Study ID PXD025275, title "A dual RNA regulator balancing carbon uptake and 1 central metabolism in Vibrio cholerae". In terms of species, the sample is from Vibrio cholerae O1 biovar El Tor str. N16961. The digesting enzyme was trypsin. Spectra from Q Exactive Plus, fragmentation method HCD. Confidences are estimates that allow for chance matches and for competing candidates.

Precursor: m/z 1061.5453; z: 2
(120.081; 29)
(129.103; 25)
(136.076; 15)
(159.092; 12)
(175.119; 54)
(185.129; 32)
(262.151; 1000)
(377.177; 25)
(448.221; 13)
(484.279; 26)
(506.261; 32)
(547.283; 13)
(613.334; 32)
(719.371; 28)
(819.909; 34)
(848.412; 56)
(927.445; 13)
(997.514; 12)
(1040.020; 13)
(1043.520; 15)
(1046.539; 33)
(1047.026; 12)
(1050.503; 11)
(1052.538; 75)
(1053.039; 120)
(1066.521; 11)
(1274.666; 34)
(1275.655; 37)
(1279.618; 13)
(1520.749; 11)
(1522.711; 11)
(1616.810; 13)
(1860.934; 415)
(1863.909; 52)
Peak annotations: 262.151 -> y2, 1860.934 -> b20, 1053.039 -> precursor-NH3^2+, 1052.538 -> precursor-H2O^2+, 848.412 -> b8, 175.119 -> y1, 1274.666 -> y14, 185.129 -> b2, 506.261 -> b5, 719.371 -> b7, 377.177 -> y3, 547.283 -> y5, 448.221 -> y4, 1616.810 -> y17
Plausible peptides: {"AIVAEVNEAASGALSAVVADSR with a sodium ion in place of a proton (+21.982 Da); the site is not settled": 0.40, "something unlisted": 0.60}
Measured neutral mass: 2121.076 Da